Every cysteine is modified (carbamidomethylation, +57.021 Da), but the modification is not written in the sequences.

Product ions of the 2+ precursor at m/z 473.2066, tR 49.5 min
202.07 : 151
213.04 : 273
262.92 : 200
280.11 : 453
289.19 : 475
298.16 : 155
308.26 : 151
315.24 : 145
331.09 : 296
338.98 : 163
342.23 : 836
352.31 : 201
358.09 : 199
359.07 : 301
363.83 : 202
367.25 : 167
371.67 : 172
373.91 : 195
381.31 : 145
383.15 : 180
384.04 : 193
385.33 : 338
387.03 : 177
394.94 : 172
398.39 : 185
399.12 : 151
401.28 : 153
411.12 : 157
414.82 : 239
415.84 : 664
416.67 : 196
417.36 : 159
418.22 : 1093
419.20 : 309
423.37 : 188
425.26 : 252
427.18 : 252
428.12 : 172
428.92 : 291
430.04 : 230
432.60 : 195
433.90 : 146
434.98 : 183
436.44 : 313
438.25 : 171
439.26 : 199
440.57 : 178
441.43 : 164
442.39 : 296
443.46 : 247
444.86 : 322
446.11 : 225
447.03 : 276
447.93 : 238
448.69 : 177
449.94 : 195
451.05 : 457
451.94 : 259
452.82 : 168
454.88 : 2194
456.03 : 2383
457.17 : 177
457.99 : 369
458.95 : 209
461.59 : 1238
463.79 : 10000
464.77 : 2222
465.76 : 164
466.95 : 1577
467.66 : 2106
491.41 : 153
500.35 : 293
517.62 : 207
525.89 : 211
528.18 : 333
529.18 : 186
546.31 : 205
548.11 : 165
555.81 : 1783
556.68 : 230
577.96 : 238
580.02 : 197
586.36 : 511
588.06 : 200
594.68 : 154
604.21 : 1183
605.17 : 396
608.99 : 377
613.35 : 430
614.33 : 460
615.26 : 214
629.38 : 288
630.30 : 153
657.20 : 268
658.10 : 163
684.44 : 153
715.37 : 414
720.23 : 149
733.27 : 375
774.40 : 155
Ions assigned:
213.04: b_2
289.19: y_3
342.23: b_3
418.22: y_4
419.20: y_4 isotope
463.79: parent-H2O 2+
528.18: b_4
586.36: y_5-H2O
604.21: y_5
605.17: y_5 isotope
657.20: b_5
715.37: y_6-H2O
733.27: y_6
Assignment: DPEWEGGR
Match confidence: 98%
Formula: C40H56N12O15
Intensity explained: 34%
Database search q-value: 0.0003
Observed mass: 944.399 Da

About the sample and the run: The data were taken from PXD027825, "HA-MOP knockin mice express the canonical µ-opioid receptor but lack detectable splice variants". The sample is from Mus musculus. Brain lysate HA immunoprecipitation, reduction/alkylation, SDS-PAGE, in-gel trypsin digestion of HA-MOP band; nanoLC (Ultimate 3000) on LTQ Orbitrap Velos with decision-tree CID/ETD, 3-4 technical replicate injections. Sample details: material: brain HA immunoprecipitate, HA-MOP gel band; genotype: HA-MOP knock-in (HA-tagged Oprm1); treatment: etonitazene; dose: 30 µg/kg i.p; time: 30 min; extract: anti-HA immunoprecipitation, in-gel tryptic digest. Protein cleavage by trypsin. Data were collected with CID fragmentation on LTQ Orbitrap Velos. The fragment scans are low resolution (about ±0.5 m/z).